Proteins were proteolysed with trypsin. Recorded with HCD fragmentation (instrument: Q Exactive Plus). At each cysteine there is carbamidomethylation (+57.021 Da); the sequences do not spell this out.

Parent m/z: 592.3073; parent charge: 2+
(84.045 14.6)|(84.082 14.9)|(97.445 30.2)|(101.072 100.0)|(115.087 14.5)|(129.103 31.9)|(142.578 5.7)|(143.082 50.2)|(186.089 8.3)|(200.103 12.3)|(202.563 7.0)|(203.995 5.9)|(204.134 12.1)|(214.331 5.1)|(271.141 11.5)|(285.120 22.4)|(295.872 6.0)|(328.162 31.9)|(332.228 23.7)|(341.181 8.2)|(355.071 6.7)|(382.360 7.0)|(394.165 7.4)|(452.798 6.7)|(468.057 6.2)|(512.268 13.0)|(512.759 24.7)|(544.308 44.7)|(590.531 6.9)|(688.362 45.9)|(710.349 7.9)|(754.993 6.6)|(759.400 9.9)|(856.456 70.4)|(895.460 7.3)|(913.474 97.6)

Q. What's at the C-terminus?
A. K = lysine.

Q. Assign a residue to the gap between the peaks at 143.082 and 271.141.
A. The spacing comes out at 128.059. That corresponds to glutamine (Q), residue mass 128.059.

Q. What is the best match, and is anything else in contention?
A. AAQGPAGSPDKGK
Assignment confidence: confident
Lower-ranked matches: nothing close

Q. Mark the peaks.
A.
101.072	Imm-Q
913.474	y10
856.456	y9
143.082	b2
688.362	y7
544.308	y5
129.103	y1-H2O
328.162	b4
512.759	y11-NH3++
332.228	y3
84.082	Imm-K-NH3
84.045	Imm-Q-NH3
115.087	a2
512.268	y11-H2O++
200.103	internal-AQ
204.134	y2
271.141	b3
759.400	y8
186.089	internal-QG
341.181	internal-PDK
895.460	y10-H2O

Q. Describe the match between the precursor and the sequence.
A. That is an error of +0.6 ppm, since the calculated m/z is 592.3069.